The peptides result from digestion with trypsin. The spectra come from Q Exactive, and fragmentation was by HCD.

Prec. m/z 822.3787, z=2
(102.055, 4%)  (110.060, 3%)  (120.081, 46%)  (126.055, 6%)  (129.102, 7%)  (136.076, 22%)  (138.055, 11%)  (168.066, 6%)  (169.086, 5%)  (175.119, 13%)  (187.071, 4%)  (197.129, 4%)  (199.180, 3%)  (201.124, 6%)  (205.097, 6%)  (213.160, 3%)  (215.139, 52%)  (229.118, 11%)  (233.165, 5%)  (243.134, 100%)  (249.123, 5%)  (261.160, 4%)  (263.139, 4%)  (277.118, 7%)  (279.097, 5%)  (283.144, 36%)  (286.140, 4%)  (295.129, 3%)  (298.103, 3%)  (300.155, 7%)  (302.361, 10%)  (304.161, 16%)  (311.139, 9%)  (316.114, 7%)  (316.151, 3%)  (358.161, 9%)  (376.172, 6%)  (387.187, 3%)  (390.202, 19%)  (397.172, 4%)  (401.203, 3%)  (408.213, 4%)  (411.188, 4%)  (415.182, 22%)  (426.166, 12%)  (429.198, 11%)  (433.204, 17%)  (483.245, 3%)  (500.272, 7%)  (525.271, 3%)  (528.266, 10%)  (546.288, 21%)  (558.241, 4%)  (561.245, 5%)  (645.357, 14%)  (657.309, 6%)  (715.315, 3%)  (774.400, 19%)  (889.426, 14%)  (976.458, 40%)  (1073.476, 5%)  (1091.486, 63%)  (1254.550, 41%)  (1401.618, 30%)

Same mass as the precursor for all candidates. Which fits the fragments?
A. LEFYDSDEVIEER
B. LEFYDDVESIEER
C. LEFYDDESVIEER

A = LEFYDSDEVIEER.

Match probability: 0.99
Assigned peaks:
| m/z | ion |
|---|---|
| 175.119 | y1 |
| 304.161 | y2 |
| 433.204 | y3 |
| 546.288 | y4 |
| 645.357 | y5 |
| 774.400 | y6 |
| 889.426 | y7 |
| 976.458 | y8 |
| 1091.486 | y9 |
| 1254.550 | y10 |
| 1401.618 | y11 |
| 243.134 | b2 |
| 390.202 | b3 |
| 1073.476 | y9-H2O |
| 215.139 | a2 |
| 201.124 | internal EV-CO |
| 213.160 | internal VI |
| 229.118 | internal EV |
| 249.123 | internal EF-CO |
| 277.118 | internal EF |
| 279.097 | internal YD |
| 283.144 | internal FY-CO |
| 311.139 | internal FY |
| 426.166 | internal FYD |
| 102.055 | immonium E |
| 120.081 | immonium F |
| 136.076 | immonium Y |